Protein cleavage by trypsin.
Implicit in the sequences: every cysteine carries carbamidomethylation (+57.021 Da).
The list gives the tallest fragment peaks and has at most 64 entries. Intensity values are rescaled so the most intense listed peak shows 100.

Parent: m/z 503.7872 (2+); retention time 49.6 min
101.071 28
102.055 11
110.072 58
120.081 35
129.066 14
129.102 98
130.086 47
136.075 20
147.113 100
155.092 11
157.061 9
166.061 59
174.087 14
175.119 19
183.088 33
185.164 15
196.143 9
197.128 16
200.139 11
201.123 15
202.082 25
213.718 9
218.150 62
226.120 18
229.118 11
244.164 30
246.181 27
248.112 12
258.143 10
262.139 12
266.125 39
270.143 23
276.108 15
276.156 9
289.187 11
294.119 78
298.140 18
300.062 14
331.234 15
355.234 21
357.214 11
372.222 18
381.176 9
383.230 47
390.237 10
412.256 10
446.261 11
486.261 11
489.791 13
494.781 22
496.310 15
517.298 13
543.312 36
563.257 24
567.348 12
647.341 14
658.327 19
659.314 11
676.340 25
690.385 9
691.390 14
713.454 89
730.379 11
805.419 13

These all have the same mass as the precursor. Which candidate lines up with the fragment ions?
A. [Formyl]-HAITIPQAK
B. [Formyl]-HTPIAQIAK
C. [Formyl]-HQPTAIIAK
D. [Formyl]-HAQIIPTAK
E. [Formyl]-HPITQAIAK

[Formyl]-HQPTAIIAK, option C. Per candidate, the matched b and y ions number 4 for A, 5 for B, 8 for C, 3 for D and 5 for E.

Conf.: highly likely
Fragment matches: 147.113 is y1, 218.150 is y2, 331.234 is y3, 713.454 is y7, 166.061 is b1, 294.119 is b2, 563.257 is b5, 676.340 is b6, 129.102 is y1-H2O, 130.086 is y1-NH3, 200.139 is y2-H2O, 201.123 is y2-NH3, 412.256 is y8-H2O 2+, 276.108 is b2-H2O, 658.327 is b6-H2O, 659.314 is b6-NH3, 266.125 is a2, 494.781 is precursor-H2O 2+, 226.120 is internal-QP, 270.143 is internal-PTA, 383.230 is internal-PTAI, 496.310 is internal-PTAII, 567.348 is internal-PTAIIA, 101.071 is Q immonium, 110.072 is H immonium